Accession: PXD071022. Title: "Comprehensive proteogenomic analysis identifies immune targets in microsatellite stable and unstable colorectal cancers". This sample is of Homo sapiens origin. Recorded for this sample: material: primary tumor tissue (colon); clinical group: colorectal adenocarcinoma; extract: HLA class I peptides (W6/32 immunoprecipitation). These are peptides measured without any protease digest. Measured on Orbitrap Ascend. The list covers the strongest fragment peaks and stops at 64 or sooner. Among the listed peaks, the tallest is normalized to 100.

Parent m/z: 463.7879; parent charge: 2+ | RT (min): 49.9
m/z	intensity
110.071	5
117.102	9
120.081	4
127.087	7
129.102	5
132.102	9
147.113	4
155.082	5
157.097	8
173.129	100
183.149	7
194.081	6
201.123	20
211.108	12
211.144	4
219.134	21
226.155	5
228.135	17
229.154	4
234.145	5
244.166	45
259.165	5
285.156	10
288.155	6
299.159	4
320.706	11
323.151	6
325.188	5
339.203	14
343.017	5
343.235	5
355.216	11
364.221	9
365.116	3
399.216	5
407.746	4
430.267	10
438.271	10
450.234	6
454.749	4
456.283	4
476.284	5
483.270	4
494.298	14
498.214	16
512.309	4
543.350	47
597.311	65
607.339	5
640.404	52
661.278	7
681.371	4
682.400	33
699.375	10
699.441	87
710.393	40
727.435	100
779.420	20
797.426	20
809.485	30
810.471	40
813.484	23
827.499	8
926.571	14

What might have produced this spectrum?
VQGVISVPK (confidence 0.99)

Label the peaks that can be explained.
y1-H2O at 129.102, y1 at 147.113, b2-NH3 at 211.108, y2-H2O at 226.155, b2 at 228.135, y2 at 244.166, b3 at 285.156, y3 at 343.235, y4 at 430.267, y5 at 543.350, y7 at 699.441, y8-H2O at 809.485, y8-NH3 at 810.471, y8 at 827.499, precursor at 926.571

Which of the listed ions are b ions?
b2 and b3.